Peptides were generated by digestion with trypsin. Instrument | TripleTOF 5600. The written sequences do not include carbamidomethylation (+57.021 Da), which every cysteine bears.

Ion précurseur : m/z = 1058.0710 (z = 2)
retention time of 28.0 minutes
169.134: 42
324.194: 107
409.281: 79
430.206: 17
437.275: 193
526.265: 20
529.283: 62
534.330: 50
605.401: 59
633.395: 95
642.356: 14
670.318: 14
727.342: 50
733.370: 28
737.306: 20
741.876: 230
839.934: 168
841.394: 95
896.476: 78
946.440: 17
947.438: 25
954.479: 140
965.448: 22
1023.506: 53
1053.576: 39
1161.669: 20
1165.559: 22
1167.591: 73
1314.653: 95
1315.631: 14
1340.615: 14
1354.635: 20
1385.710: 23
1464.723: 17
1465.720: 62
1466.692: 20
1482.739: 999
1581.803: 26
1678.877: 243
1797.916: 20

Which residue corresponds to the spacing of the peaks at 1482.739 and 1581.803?
Peak-to-peak difference 99.064; matches valine (V), residue mass 99.068.

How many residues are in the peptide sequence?
The peptide has 21 residues.

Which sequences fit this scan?
- (pyro)-QLVLPVPAFNVINGGSHAGNK, secure

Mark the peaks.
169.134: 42 ?
324.194: 107 b3
409.281: 79 a4
430.206: 17 PAFN internal
437.275: 193 b4
526.265: 20 y5
529.283: 62 ?
534.330: 50 b5
605.401: 59 a6
633.395: 95 b6
642.356: 14 PAFNVI internal
670.318: 14 y7
727.342: 50 y8
733.370: 28 y15-NH3^2
737.306: 20 ?
741.876: 230 y15^2
839.934: 168 y17^2
841.394: 95 y9
896.476: 78 y18^2
946.440: 17 ?
947.438: 25 ?
954.479: 140 y10
965.448: 22 ?
1023.506: 53 ?
1053.576: 39 ?
1161.669: 20 b11
1165.559: 22 ?
1167.591: 73 y12
1314.653: 95 y13
1315.631: 14 ?
1340.615: 14 ?
1354.635: 20 ?
1385.710: 23 y14
1464.723: 17 y15-H2O
1465.720: 62 y15-NH3
1466.692: 20 ?
1482.739: 999 y15
1581.803: 26 y16
1678.877: 243 y17
1797.916: 20 ?